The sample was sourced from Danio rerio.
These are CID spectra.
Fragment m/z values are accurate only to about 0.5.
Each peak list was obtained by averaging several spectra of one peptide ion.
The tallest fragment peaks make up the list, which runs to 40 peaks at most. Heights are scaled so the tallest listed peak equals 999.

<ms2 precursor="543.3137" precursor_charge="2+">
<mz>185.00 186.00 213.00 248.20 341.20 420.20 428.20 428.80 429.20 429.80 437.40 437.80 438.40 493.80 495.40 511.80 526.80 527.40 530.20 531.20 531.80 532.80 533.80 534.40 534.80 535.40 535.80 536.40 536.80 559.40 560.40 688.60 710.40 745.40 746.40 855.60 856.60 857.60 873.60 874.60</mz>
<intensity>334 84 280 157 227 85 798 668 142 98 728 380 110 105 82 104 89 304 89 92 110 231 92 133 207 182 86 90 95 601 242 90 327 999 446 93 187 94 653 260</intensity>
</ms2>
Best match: VIQGEPTITK
How sure: high
Molecular formula: C48H84N12O16
Marked peaks:
y2 248.20
y5 559.40
y6 688.60
y7 745.40
y8 873.60
y8++ 437.40
y9++ 493.80
b2 213.00
b3 341.20
b5 527.40
a2 185.00
parent-H2O++ 534.40
y5 13C 560.40
y7 13C 746.40
y8 13C 874.60